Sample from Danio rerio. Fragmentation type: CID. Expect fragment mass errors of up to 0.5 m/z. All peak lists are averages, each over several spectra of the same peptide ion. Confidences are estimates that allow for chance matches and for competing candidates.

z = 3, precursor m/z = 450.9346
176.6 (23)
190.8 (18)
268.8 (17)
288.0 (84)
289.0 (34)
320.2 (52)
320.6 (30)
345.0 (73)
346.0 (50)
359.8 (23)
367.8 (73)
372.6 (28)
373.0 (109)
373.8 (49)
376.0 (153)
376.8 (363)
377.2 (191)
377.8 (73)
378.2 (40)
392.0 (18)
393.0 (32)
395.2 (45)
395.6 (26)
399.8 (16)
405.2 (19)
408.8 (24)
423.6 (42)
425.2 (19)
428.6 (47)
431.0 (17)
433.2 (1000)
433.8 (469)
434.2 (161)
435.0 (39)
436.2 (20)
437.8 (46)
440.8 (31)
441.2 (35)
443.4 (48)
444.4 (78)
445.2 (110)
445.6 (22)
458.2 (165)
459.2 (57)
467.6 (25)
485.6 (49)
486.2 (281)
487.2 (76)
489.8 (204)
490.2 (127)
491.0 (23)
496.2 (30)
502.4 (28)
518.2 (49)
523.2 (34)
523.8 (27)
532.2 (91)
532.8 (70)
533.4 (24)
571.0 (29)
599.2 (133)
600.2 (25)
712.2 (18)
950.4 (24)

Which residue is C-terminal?
Arginine (R).

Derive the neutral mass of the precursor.
Result 1349.782 Da; calc: (m/z − 1.00728) × 3.

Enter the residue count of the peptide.
It has 12 residues.

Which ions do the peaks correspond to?
288.0 is y2; 373.0 is b4; 376.0 is y9+++; 376.8 is y6++; 433.2 is y7++; 445.2 is parent-H2O+++; 458.2 is a5; 486.2 is b5; 487.2 is b5 isotope; 489.8 is y8++; 502.4 is y4; 532.2 is b10++; 599.2 is b6; 600.2 is b6 isotope; 712.2 is b7; 950.4 is b9

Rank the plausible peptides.
E(pyro)GGFILLHTLLR
Match confidence: almost certain, 99%

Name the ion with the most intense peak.
m/z 433.2 is due to y7++, that is, the last 7 residues (LLHTLLR), charge 2+.

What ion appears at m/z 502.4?
m/z 502.4 is labelled y4, which refers to the last 4 residues (TLLR), charge 1+.

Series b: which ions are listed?
b4, b5, b6, b7, b9 and b10.